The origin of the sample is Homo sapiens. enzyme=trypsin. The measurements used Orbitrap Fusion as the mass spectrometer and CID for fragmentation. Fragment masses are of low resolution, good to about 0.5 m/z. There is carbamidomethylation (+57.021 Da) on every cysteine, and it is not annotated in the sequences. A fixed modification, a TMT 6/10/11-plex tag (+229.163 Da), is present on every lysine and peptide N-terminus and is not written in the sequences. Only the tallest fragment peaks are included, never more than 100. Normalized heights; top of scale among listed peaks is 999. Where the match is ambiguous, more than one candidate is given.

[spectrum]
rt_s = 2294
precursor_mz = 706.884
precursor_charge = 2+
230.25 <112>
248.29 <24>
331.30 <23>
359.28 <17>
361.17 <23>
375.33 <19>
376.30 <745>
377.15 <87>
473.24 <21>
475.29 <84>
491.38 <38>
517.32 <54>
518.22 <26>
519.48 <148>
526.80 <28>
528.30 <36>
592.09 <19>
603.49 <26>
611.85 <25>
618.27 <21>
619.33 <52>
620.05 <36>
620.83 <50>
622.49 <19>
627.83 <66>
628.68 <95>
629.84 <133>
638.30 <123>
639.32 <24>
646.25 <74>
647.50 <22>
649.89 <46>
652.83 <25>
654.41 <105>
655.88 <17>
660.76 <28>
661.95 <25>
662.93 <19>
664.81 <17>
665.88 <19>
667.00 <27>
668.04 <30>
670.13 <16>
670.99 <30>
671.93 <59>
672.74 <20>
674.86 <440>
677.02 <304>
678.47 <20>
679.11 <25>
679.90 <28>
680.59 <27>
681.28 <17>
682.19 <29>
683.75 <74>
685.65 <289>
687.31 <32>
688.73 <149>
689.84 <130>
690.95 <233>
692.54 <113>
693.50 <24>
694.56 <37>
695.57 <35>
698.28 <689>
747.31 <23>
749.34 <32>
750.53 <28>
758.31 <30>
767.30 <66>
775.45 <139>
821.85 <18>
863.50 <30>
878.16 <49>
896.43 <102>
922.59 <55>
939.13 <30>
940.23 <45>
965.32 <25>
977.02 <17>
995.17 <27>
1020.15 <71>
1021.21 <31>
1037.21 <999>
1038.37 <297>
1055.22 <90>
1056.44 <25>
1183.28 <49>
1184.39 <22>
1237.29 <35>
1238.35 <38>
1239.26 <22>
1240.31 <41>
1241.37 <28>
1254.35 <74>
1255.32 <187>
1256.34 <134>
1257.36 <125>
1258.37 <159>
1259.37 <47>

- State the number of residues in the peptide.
  Peptide length = 7 residues.

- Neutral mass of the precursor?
  The expression (m/z − 1.00728) × 2 evaluates to 1411.753 Da.

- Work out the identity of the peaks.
  376.30 [y1] | 491.38 [y2] | 638.30 [y3] | 767.30 [y4] | 896.43 [y5] | 361.17 [b1] | 517.32 [b2] | 646.25 [b3] | 775.45 [b4] | 922.59 [b5] | 1037.21 [b6] | 519.48 [b6++] | 473.24 [y2-H2O] | 749.34 [y4-H2O] | 758.31 [b4-NH3] | 618.27 [a3] | 698.28 [precursor-H2O++] | 377.15 [y1 isotope] | 639.32 [y3 isotope] | 1038.37 [b6 isotope]

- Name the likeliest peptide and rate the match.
  MREEFDK
P(correct): 99%
Next best: nothing close

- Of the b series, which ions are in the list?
  b1, b2, b3, b4, b5 and b6.

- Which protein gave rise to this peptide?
  Cleavage and polyadenylation specificity factor subunit 5 (NUDT21, O43809), residues 67 to 73.

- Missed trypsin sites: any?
  Cleavage did not occur after R2; the total is 1.

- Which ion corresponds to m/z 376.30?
  m/z 376.30, ion y1, the last residue (K), charge 1+.